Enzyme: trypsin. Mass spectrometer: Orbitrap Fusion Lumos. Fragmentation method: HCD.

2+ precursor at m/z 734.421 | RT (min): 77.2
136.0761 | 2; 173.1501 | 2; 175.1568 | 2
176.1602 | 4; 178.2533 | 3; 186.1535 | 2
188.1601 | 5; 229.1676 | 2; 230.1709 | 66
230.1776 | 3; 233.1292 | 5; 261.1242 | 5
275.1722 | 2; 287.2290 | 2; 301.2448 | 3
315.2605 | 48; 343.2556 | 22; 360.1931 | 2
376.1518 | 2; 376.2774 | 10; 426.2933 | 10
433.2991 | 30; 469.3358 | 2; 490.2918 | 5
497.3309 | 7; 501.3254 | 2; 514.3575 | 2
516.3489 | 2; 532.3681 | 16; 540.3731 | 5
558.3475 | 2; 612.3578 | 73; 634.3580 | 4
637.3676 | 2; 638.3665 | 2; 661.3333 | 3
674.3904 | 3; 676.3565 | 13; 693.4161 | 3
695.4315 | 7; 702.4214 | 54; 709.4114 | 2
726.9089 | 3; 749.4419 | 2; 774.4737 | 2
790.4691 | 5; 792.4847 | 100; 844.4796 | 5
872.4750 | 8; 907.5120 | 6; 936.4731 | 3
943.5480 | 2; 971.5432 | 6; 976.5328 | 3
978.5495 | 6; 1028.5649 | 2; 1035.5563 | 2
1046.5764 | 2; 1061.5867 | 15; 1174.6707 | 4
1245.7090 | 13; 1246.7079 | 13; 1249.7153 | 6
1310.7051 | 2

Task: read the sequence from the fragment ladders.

Taking the precursor at m/z 734.421 with its charge of 2+, we get a neutral mass of 1466.827 Da.

y ions read from the C-terminal end; the starting point is water plus a proton (19.018):
y1 376.2774: +357.2596 = K(+229.16)
y2 433.2991: +57.0217 = G
y3 532.3681: +99.0690 = V
y4 695.4315: +163.0634 = Y
y5 792.4847: +97.0532 = P
y6 907.5120: +115.0273 = D
y7 978.5495: +71.0375 = A
Difference between MH+ and the last y ion: 489.29 = a gap that could be L/I + M(+15.99), or P + Y, after taking off the terminal +229.16

Start at 1.007 (a proton) and follow the b series from the N-terminus:
b1 343.2556: +342.2483 = L/I with the terminal +229.16
b2 490.2918: +147.0362 = M(+15.99)
b? 676.3565: +186.0647 = a gap that could be W, or A + D, or E + G
b? 936.4731: +260.1166 = a gap that could be L/I + M(+15.99), or P + Y
Step from the final b ion to the whole peptide (MH+ - H2O): 513.35 = a gap that could be K(+229.16) + R

The spectrum is assigned to (+229.16)-IM(+15.99)ADPYVGK(+229.16), calculated mass 1466.821 Da. These steps cannot tell L from I.

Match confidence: 0.99
Assigned peaks: 136.08 immonium Y | 230.17 intact tag | 233.13 int. PY-CO | 261.12 int. PY | 315.26 a1 | 343.26 b1 | 360.19 int. PYV | 376.15 int. DPY | 376.28 y1 | 426.29 b2-CH4SO | 433.30 y2 | 490.29 b2 | 497.33 b3-CH4SO | 514.36 y3-H2O | 532.37 y3 | 612.36 b4-CH4SO | 676.36 b4 | 695.43 y4 | 702.42 precursor-CH4SO++ | 709.41 b5-CH4SO | 792.48 y5 | 872.48 b6-CH4SO | 907.51 y6 | 936.47 b6 | 971.54 b7-CH4SO | 978.55 y7 | 1028.56 b8-CH4SO | 1061.59 y8-CH4SO